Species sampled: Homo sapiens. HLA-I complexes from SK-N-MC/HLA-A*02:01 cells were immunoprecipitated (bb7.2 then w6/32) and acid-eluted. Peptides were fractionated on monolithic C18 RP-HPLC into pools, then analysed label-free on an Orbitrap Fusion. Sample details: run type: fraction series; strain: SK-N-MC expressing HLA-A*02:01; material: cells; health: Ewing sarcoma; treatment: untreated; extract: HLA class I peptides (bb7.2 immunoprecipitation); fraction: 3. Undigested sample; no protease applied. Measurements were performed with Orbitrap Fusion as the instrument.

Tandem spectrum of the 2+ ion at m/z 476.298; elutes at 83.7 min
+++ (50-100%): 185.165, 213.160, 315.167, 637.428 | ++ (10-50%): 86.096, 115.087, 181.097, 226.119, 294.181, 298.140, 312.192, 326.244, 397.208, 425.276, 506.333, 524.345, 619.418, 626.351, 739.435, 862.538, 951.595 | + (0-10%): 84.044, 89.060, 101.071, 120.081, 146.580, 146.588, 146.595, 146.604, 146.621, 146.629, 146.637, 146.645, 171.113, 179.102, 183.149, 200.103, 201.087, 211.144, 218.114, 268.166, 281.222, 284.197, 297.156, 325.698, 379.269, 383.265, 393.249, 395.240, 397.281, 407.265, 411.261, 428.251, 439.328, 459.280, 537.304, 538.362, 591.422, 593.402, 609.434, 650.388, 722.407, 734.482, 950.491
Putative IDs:
#1 VILPTIPQA: secure
PTMs: none
Formula: C45H78N10O12
Explained intensity: 79%
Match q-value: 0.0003
Protein: Disks large homolog 1 (DLG1, Q12959)
Residues: 187-195
Protein's organism: Homo sapiens
Neutral mass: 950.581 Da
Residues the ladder does not order: V1-I2, P4-T5
Matched peaks:
218.114 → y2
315.167 → y3
428.251 → y4
626.351 → y6
739.435 → y7
213.160 → b2
326.244 → b3
524.345 → b5
637.428 → b6
734.482 → b7
862.538 → b8
200.103 → y2-H2O
201.087 → y2-NH3
297.156 → y3-H2O
298.140 → y3-NH3
722.407 → y7-NH3
506.333 → b5-H2O
619.418 → b6-H2O
185.165 → a2
609.434 → a6
183.149 → internal-LP-CO
211.144 → internal-LP
226.119 → internal-PQ
294.181 → internal-LPT-H2O
312.192 → internal-LPT
425.276 → internal-ILPT
537.304 → internal-PTIPQ
84.044 → imm Q-NH3
86.096 → imm L/I
101.071 → imm Q